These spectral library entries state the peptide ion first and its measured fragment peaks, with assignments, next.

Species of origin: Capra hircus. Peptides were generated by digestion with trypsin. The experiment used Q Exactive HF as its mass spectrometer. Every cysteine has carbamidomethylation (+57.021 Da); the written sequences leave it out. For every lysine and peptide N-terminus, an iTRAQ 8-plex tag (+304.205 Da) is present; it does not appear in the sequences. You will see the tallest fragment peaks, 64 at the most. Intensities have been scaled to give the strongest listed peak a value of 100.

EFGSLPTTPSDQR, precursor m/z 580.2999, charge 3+
901.440(34) y(8)
883.425(7) y(8)-H2O
838.454(12) b(5)
836.426(16)
814.369(7)
810.462(9) a(5)
804.385(19) y(7)
725.372(49) b(4)
707.363(54) b(4)-H2O
703.339(15) y(6)
697.377(26)
638.341(36) b(3)
602.290(47) y(5)
585.264(12) y(5)-NH3
564.397(7)
562.346(44)
553.327(8) a(2)
544.338(16)
505.239(10) y(4)
475.314(17)
461.295(6)
451.315(22)
440.278(11)
434.251(76) b(1)
418.292(21)
406.254(7) a(1)
404.277(35)
305.209(37)
304.223(7)
303.178(100) y(2)
301.648(12) y(5)++
300.119(8) int(PSD)
286.150(11) y(2)-NH3
282.145(11)
274.119(7)
223.201(20)
221.195(30)
219.193(39)
205.190(25)
203.184(37)
201.182(48)
199.108(11)
185.092(10)
181.097(26)
175.120(20) y(1)
173.128(12)
171.113(20)
163.111(12)
159.104(14)
158.092(6) y(1)-NH3
157.096(10)
153.108(41)
149.117(18)
147.109(38)
145.101(24)
143.107(8)
141.103(10)
141.091(20)
139.087(15)
129.103(7)
129.066(7)
110.071(10)
102.055(20) Imm-E
101.071(9) Imm-Q
Match confidence: 99%

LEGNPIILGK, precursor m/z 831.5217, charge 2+
1357.829(12)
1244.767(6)
1154.704(6) b(8)
1115.701(9) y(8)
1041.622(21) b(7)
1013.625(6) a(7)
944.644(24) y(6)
928.534(38) b(6)
911.524(6)
900.546(16) a(6)
815.452(23) b(5)
803.527(5)
734.509(18) y(4)
718.400(100) b(4)
700.395(6) b(4)-H2O
690.410(16) a(4)
673.374(6)
621.419(28) y(3)
607.313(4)
604.352(19) b(3)
602.339(4)
547.336(37) b(2)
519.338(8) a(2)
508.338(41) y(2)
498.217(5)
495.294(4)
456.203(3)
451.316(21) y(1)
418.293(61) b(1)
408.231(5)
403.237(6)
390.298(13) a(1)
359.703(5)
324.231(9)
305.208(30)
304.224(13)
227.431(8)
223.200(7)
221.195(28)
219.193(30)
211.145(6)
205.191(11)
203.184(50)
201.182(56)
190.152(4)
183.150(16)
175.119(4)
171.207(4)
171.125(6)
165.117(4)
163.112(11)
159.104(16)
149.117(8)
147.109(38)
145.101(26)
143.102(8)
141.105(7)
141.092(27)
139.087(8)
110.072(7)
Match confidence: 99%

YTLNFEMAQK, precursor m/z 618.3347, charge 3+
1072.563(26) b(6)
1055.544(5)
943.516(22) b(5)
915.525(11) a(5)
796.447(100) b(4)
795.447(7)
781.451(13) y(4)
774.439(5)
768.453(8) a(4)
682.404(32) b(3)
664.396(9) b(3)-H2O
654.407(8) a(3)
650.411(26) y(3)
640.357(5)
579.373(19) y(2)
569.321(48) b(2)
562.347(30) y(2)-NH3
561.360(11) y(2)-H2O
551.309(36) b(2)-H2O
547.355(21)
541.328(5) a(2)
525.289(10)
472.262(16)
468.272(63) b(1)
467.273(5)
451.314(62) y(1)
442.768(5)
440.275(13) a(1)
434.270(19)
433.266(15)
344.164(8)
342.158(7)
330.183(5)
305.209(21) intact tag
281.185(13)
277.118(14) int(FE)
276.160(5)
262.119(5) int(NF)
249.124(9) int(FE-CO)
234.122(9) int(NF-CO)
228.134(9) int(LN)
223.201(14)
221.194(19)
219.193(26)
205.190(21)
203.183(33)
201.183(29)
185.092(5)
175.119(9)
175.090(7)
165.118(7)
159.104(8)
157.098(7)
153.109(5)
149.117(9)
147.109(27)
145.100(10)
143.109(6)
141.103(10)
141.091(16)
139.087(13)
104.053(47) Imm-M
102.055(27) Imm-E
101.071(12) Imm-Q
Match confidence: 90%

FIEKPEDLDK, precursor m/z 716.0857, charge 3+
1537.836(10)
1391.742(6)
1390.765(4)
1163.621(7)
1148.641(5)
1020.549(37) y(6)
1002.542(7) y(6)-H2O
984.542(5)
923.499(5) y(5)
921.525(11)
908.520(5)
905.486(5) y(5)-H2O
848.470(6) b(9)++
822.499(19)
802.364(4)
794.459(10) y(4)
734.416(10) b(7)++
711.432(16)
703.428(5)
694.405(41) b(3)
693.416(8)
679.426(19) y(3)
666.410(7) a(3)
590.342(5)
570.241(11) int(PEDLD)
566.345(17) y(2)
565.362(31) b(2)
563.854(13) b(4)++
562.348(6)
552.227(5)
549.856(7)
537.368(10) a(2)
452.277(84) b(1)
451.318(42) y(1)
424.283(22) a(1)
388.283(7)
342.129(19) int(PED)
305.209(31) intact tag
304.227(5)
227.102(7)
223.201(21)
221.194(24)
219.193(50)
205.190(43)
203.184(48)
201.183(100)
199.108(5)
188.110(11)
187.126(5)
186.151(4)
186.104(5)
184.097(4)
165.118(14)
163.111(16)
159.104(14)
157.097(14)
149.116(19)
147.108(39)
145.100(24)
143.108(14)
141.103(14)
141.093(17)
139.087(20)
129.102(4)
Match confidence: 99%